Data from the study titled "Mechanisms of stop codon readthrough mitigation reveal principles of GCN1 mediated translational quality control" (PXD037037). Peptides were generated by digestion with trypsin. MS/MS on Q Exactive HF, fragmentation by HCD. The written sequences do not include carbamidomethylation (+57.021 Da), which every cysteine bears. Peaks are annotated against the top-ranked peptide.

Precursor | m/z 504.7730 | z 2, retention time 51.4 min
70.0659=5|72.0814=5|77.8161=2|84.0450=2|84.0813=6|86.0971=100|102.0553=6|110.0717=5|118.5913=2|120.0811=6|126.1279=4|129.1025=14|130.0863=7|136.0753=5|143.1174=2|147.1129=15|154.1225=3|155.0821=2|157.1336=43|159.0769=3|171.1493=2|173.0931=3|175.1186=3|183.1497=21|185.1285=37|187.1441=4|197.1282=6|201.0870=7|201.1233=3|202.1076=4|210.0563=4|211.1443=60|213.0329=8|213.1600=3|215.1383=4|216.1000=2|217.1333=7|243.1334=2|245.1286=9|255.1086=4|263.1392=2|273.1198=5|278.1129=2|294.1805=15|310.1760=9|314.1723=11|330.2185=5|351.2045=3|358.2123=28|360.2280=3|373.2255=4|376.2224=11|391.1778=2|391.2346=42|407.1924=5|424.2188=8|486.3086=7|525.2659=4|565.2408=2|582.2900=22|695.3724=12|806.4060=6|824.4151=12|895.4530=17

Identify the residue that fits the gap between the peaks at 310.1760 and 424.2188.
Measured gap 114.0428 versus residue mass 114.0429: a match to asparagine (N).

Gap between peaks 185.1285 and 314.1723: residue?
The residue matching the gap of 129.0438 is glutamate (E), residue mass 129.0426.

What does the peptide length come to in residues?
9 residues.

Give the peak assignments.
y_1 = 147.1129; y_2 = 310.1760; y_3 = 424.2188; y_4 = 525.2659; y_4^2 = 263.1392; y_5 = 582.2900; y_6 = 695.3724; y_7 = 824.4151; y_8 = 895.4530; b_2 = 185.1285; b_3 = 314.1723; y_1-18 = 129.1025; y_1-17 = 130.0863; y_3-17 = 407.1924; y_7-18 = 806.4060; a_2 = 157.1336; int. GT = 159.0769; int. AE-28 = 173.0931; int. AE = 201.0870; int. EL-28 = 215.1383; int. TN = 216.1000; int. EL = 243.1334; int. GTN-18 = 255.1086; int. GTN = 273.1198; int. NY = 278.1129; Imm-E-18 = 84.0450; Imm-K-17 = 84.0813; Imm-L/I = 86.0971; Imm-E = 102.0553; Imm-Y = 136.0753

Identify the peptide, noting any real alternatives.
IAELGTNYK [almost certain]

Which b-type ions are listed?
b2 and b3.

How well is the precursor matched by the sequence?
The expected m/z is 504.7717, making the error +2.7 ppm.

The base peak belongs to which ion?
m/z: 86.0971 | Ion: Imm-L/I | Description: the immonium ion of leucine or isoleucine

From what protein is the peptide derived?
Transcriptional activator plp-1 (plp-1, Q94230, Caenorhabditis elegans), residues 44 to 52.